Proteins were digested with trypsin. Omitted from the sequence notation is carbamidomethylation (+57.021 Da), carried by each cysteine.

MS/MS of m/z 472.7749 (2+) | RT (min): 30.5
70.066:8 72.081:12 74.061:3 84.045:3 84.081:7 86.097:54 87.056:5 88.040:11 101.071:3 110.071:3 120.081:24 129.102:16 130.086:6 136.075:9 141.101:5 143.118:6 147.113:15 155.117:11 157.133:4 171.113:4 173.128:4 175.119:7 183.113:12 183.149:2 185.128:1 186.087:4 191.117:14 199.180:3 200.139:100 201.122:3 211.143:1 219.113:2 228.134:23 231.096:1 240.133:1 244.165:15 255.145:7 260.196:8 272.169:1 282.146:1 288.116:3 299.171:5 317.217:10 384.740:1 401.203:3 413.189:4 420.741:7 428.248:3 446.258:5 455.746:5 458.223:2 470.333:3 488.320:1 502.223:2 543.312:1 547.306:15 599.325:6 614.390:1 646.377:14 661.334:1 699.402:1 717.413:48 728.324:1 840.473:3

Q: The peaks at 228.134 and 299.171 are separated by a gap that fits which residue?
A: The step is 71.037; alanine (A) has residue mass 71.037 and matches it.

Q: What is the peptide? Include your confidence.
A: NIAVTEGLK
Estimated probability: 99%

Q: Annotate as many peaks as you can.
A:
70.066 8 none
72.081 12 immonium V
74.061 3 immonium T
84.045 3 immonium E-H2O
84.081 7 immonium K-NH3
86.097 54 immonium L/I
87.056 5 a1
88.040 11 none
101.071 3 none
110.071 3 none
120.081 24 none
129.102 16 y1-H2O
130.086 6 y1-NH3
136.075 9 none
141.101 5 none
143.118 6 internal AV-CO
147.113 15 y1
155.117 11 none
157.133 4 internal IA-CO
171.113 4 internal AV
173.128 4 internal VT-CO
175.119 7 none
183.113 12 internal VT-H2O
183.149 2 none
185.128 1 internal IA
186.087 4 none
191.117 14 none
199.180 3 none
200.139 100 a2
201.122 3 internal VT
211.143 1 none
219.113 2 none
228.134 23 b2
231.096 1 internal TE
240.133 1 none
244.165 15 none
255.145 7 none
260.196 8 y2
272.169 1 none
282.146 1 b3-NH3
288.116 3 internal TEG
299.171 5 b3
317.217 10 y3
384.740 1 none
401.203 3 internal AVTE
413.189 4 none
420.741 7 none
428.248 3 y4-H2O
446.258 5 y4
455.746 5 none
458.223 2 none
470.333 3 none
488.320 1 none
502.223 2 none
543.312 1 none
547.306 15 y5
599.325 6 none
614.390 1 none
646.377 14 y6
661.334 1 none
699.402 1 y7-H2O
717.413 48 y7
728.324 1 none
840.473 3 none